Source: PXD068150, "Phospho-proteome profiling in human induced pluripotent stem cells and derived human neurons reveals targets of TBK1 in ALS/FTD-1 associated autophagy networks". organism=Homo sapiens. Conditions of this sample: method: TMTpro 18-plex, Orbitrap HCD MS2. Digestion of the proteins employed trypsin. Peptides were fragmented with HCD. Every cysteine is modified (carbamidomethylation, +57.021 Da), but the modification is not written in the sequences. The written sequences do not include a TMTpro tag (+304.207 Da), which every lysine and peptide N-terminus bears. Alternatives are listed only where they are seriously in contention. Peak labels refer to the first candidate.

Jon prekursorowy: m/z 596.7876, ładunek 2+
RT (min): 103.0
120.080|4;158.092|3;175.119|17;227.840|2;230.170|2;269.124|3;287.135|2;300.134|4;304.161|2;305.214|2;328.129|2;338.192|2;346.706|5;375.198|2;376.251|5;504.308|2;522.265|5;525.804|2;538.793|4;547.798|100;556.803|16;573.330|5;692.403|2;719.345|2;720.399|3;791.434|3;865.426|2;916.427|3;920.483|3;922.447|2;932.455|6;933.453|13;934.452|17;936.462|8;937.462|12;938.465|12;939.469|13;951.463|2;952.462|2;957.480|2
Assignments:
* 120.08 = immonium F
* 158.09 = y1-NH3+
* 175.12 = y1+
* 287.14 = y2-NH3+
* 304.16 = y2+
* 305.21 = tag ion
* 375.20 = y3+
* 376.25 = b1+
* 504.31 = b2+
* 522.27 = y4+
* 547.80 = parent-H3PO4++
* 573.33 = b3-H3PO4+
* 719.35 = y6-H3PO4+
* 720.40 = b4-H3PO4+
* 791.43 = b5-H3PO4+
* 920.48 = b6-H3PO4+
Suggested sequence: AQS(ph)FAER, probability 99%
Chemical formula: C42[13C]7H79N12[15N]2O18P | Calculated monoisotopic mass: 1191.5610 Da | Explained intensity: 54% | Bonds covered: 6 of 6 | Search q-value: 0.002 | Taxon: Homo sapiens | Precursor neutral mass: 1191.561 Da